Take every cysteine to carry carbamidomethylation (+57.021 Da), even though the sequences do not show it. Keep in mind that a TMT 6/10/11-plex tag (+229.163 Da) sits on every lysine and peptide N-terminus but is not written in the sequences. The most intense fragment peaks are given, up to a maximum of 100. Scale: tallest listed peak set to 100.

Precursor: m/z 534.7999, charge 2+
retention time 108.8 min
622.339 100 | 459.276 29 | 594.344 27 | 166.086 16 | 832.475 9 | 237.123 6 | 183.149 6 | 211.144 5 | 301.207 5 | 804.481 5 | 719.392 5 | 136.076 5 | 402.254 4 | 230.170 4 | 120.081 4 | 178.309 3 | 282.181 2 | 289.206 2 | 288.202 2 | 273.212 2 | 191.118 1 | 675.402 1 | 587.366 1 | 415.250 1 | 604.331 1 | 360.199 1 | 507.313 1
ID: ATGYPLAF [99%]
Elemental formula: C49[13C]4H78N9[15N]O13 | Theoretical neutral mass: 1067.5854 Da | Mass error: -0.2 ppm | Matched intensity: 94% | Backbone bonds with an ion: 7 of 7 | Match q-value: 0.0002 | Source protein: Carbamoyl-phosphate synthase [ammonia], mitochondrial (Cps1, Q8C196) | Organism: Mus musculus | Measured neutral mass: 1067.585 Da | Specificity: one end was not made by the enzyme
Assignments: 622.339 [b4]; 459.276 [b3]; 594.344 [a4]; 166.086 [y1]; 832.475 [b6]; 237.123 [y2]; 183.149 [internal-PL-CO]; 211.144 [internal-PL]; 301.207 [b1]; 804.481 [a6]; 719.392 [b5]; 136.076 [imm(Y)]; 402.254 [b2]; 230.170 [tag ion]; 120.081 [imm(F)]; 282.181 [internal-PLA]; 273.212 [a1]; 604.331 [b4-H2O]

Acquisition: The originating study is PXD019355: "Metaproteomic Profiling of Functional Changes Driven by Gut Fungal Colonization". Source organism: Mus musculus. Experimental condition: material: jejunal tissue. Peptides were produced with trypsin as the protease. MS2 spectra: HCD, acquired on Orbitrap Fusion Lumos.